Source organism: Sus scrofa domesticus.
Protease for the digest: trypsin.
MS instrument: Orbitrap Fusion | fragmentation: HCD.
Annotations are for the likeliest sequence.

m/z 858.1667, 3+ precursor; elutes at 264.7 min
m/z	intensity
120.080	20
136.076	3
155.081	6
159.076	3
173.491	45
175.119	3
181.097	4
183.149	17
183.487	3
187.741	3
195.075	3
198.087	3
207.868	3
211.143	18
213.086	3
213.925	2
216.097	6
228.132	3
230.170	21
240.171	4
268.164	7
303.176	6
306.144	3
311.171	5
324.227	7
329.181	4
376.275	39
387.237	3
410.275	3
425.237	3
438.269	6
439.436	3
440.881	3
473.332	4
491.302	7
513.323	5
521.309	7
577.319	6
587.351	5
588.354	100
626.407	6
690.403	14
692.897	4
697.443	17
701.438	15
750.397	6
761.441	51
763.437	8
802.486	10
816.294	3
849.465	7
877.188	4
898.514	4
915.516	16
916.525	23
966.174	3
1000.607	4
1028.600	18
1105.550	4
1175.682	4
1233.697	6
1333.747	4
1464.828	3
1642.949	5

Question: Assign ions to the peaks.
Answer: 120.08 (imm(F)), 155.08 (internal-PG), 159.08 (internal-GT), 183.15 (internal-PL-CO), 198.09 (internal-NT-H2O), 211.14 (internal-PL), 213.09 (internal-PD), 216.10 (internal-NT), 228.13 (internal-LN), 230.17 (whole tag), 268.16 (internal-PGL), 306.14 (internal-FGT), 311.17 (internal-LNT-H2O), 324.23 (internal-PLL), 329.18 (internal-LNT), 376.28 (y1), 438.27 (internal-PLLN), 491.30 (y2), 513.32 (b3-CH4SO), 577.32 (b3), 588.35 (y3), 626.41 (b4-CH4SO), 690.40 (b4), 697.44 (b5-CH4SO), 701.44 (y4), 761.44 (b5), 802.49 (y5), 898.51 (y6-H2O), 915.52 (b7), 916.53 (y6), 1000.61 (a8), 1028.60 (b8), 1333.75 (b11)

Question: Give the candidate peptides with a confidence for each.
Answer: (+229.16)-VM(+15.99)TIAPGLFGTPLLNTLPDK(+229.16) [confident]

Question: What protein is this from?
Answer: 3-hydroxyacyl-CoA dehydrogenase type-2 (HSD17B10, A0A8D1WB63), residues 225 to 244.